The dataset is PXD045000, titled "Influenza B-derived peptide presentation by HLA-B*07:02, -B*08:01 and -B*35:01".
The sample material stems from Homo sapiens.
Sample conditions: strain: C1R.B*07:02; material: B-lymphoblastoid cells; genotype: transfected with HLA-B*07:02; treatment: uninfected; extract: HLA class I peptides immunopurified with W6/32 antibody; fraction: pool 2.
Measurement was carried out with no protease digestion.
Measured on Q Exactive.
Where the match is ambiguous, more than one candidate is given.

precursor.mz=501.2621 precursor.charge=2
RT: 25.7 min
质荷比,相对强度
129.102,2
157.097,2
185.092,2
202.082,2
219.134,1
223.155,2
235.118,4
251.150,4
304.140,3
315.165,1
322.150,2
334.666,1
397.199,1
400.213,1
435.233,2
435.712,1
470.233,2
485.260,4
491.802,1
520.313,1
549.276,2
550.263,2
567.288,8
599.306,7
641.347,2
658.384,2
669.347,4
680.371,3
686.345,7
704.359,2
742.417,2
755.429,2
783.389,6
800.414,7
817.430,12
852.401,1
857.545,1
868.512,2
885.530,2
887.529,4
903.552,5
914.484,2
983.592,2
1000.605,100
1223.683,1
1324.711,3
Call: SPHLPHNSL (0.99)
Chemical formula: C44H68N14O13
Calculated mass: 1000.5090 Da
Precursor error: +0.6 ppm
Matched intensity: 27%
Bonds covered: 8 of 8
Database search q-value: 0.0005
Source protein: Histone-lysine N-methyltransferase 2C (KMT2C, Q8NEZ4)
Protein positions: 1569-1577
Annotation: y2 219.134, y4 470.233, y5 567.288, y6 680.371, y7 817.430, y8 914.484, b2 185.092, b3 322.150, b4 435.233, b6 669.347, b7 783.389, b8^2 435.712, y3-H2O 315.165, y5-H2O 549.276, y5-NH3 550.263, y7-H2O^2 400.213, b3-H2O 304.140, a2 157.097, a6 641.347, int(HLPH) 485.260